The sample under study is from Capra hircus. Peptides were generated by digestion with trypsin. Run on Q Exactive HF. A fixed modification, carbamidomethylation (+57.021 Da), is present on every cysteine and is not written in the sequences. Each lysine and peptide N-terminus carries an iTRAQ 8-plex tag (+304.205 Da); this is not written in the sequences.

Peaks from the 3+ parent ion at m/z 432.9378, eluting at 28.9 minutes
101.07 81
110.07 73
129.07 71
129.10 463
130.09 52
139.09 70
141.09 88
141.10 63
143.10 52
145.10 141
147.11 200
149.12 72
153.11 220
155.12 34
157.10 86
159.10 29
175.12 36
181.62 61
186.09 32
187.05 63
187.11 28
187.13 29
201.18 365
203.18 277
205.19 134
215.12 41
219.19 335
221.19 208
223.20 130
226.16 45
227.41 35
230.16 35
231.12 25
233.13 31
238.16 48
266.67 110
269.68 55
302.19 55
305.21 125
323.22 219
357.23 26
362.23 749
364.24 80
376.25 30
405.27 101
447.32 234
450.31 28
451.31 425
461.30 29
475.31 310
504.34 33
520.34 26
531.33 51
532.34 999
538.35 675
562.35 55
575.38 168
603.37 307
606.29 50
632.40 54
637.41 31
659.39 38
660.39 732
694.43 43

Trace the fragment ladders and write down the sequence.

Precursor m/z 432.9378 at 3+ works out to 1295.792 Da neutral mass.

y series, C-terminal residue first, counted from water plus a proton (19.018):
y1 451.31: +432.29 = K(+304.21)
y2 538.35: +87.04 = S
y3 637.41: +99.06 = V
y4 694.43: +57.02 = G
From the end of the y ladder to the whole peptide (MH+): 602.37 = an unresolved gap

b series (read from the N-terminus; start 1.007, a proton):
b1 362.23: +361.22 = G with the terminal +304.21
b2 475.31: +113.08 = L/I
b3 532.34: +57.03 = G
b4 603.37: +71.03 = A
b5 660.39: +57.02 = G
From the last b ion to the whole peptide (MH+ - H2O): 618.40 = a gap that may be K(+304.21) + W (this step gives no order)

Answer: the peptide is GLGAGVSK, with calculated mass 1295.802 Da. The masses do not tell L from I, so that choice is not read from the ladders.

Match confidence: very strong
What each peak is: 101.07 int(GA-CO); 129.07 int(GA); 129.10 int(GV-CO); 157.10 int(GV); 186.09 int(GAG); 187.11 int(VS); 226.16 y1²⁺; 269.68 y2²⁺; 305.21 intact tag; 362.23 b1; 447.32 a2; 451.31 y1; 475.31 b2; 504.34 a3; 520.34 y2-H2O; 532.34 b3; 538.35 y2; 575.38 a4; 603.37 b4; 632.40 a5; 637.41 y3; 660.39 b5; 694.43 y4